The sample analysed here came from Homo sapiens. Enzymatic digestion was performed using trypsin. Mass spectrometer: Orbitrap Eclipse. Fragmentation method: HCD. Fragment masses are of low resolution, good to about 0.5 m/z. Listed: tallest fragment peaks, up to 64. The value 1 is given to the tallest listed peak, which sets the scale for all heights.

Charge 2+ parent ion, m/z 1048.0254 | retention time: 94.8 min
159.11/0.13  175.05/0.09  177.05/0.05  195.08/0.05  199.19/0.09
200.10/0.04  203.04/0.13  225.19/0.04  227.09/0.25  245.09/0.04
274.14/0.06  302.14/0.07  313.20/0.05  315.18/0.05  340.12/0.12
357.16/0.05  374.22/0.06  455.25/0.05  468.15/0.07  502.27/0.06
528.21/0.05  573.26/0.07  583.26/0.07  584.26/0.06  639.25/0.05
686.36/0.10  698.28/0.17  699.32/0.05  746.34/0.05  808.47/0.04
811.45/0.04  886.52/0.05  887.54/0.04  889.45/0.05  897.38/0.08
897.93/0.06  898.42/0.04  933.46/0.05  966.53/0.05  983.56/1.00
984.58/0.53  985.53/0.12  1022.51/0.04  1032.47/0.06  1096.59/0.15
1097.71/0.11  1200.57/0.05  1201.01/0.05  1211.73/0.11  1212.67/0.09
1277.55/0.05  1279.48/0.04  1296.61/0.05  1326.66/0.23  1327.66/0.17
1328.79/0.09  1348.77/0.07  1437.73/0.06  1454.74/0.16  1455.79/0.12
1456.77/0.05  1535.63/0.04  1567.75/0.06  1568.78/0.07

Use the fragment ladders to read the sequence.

Precursor at m/z 1048.0254 and 2+, hence neutral mass 2094.036 Da.

y ladder from the C-terminus, baseline water + proton = 19.018:
y1 175.05: +156.03 = R
y3 374.22: +199.17 = a gap that fits A + K/Q (order open)
y4 502.27: +128.05 = K/Q
y5 573.26: +70.99 = A
y6 686.36: +113.10 = L/I
y8 886.52: +200.16 = a gap that fits A + E, or C + P, or L/I + S, or T + V (order open)
y9 983.56: +97.04 = P
y10 1096.59: +113.03 = L/I
y11 1211.73: +115.14 = D
y12 1326.66: +114.93 = D
y13 1454.74: +128.08 = K/Q
y14 1567.75: +113.01 = L/I
Delta mass, final y ion to intact peptide (MH+): 527.29 = unidentified residues

Reading from the N-terminal end, the b series starts at a proton (1.007):
b2 302.14: +301.13 = a gap that fits D + W (order open)
b4 528.21: +226.07 = a gap that fits E + P, or L/I + L/I (order open)
b? 1296.61: +768.40 = unidentified residues

Given the precursor mass, the b ion at 1296.61 and the y ion at 886.52 break bonds that are 87.08 apart: S
Given the precursor mass, the b ion at 1296.61 and the y ion at 686.36 break bonds that are 113.08 apart: L/I

Combined: <301.13><226.07>L(K/Q)DDLPSLLA(K/Q)<199.17>R. These steps give only the mass of each gap. Any L could be I.

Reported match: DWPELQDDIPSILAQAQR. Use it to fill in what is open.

301.13: DW, 301.106 by calculation
226.07: PE, 226.095 by calculation
199.17: AQ, 199.096 by calculation
Whole peptide: calculated 2094.038 Da, measured 2094.036.

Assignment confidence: 0.99
Labelled peaks:
175.05,y1
374.22,y3
502.27,y4
573.26,y5
686.36,y6
886.52,y8
983.56,y9
1096.59,y10
1211.73,y11
1326.66,y12
1454.74,y13
1567.75,y14
897.38,y16²⁺
302.14,b2
528.21,b4
1296.61,b11
357.16,y3-NH3
966.53,y9-NH3
1437.73,y13-NH3
1279.48,b11-NH3
274.14,a2
159.11,imm(W)
984.58,y9+i
1097.71,y10+i
1212.67,y11+i
1327.66,y12+i
1455.79,y13+i
1568.78,y14+i